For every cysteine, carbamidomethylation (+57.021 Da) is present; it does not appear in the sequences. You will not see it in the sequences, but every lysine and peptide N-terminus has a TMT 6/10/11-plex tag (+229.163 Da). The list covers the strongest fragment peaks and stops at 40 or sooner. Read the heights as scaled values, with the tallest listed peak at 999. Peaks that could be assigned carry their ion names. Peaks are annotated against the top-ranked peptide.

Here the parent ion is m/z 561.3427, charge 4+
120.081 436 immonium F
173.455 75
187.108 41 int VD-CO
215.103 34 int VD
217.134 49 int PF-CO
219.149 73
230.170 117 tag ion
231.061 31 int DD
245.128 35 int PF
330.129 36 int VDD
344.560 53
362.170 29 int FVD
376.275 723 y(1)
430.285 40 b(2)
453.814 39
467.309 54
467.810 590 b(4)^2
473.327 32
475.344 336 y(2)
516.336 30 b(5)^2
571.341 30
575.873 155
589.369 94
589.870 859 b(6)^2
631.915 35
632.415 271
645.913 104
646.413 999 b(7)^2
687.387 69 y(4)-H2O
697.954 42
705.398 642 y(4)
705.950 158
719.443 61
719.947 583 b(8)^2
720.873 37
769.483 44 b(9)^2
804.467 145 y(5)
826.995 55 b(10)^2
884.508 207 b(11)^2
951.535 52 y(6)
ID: SIFKPFIFVDDVK
Match confidence: confident, 99%
Calculated monoisotopic mass: 2241.3382 Da
Error: +1.6 ppm
Protein match: Secernin-1 (SCRN1, Q12765)
Neutral mass: 2241.342 Da
Residues whose order the peaks leave open: S1-I2, F3-K4

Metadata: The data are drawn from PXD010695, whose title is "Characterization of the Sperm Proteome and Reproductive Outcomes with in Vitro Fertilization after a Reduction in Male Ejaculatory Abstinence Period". The sample originates from Homo sapiens. Experimental condition: material: sperm from semen; clinical group: normal. Digestion of the proteins employed trypsin. How were the spectra acquired? On Orbitrap Fusion, using HCD.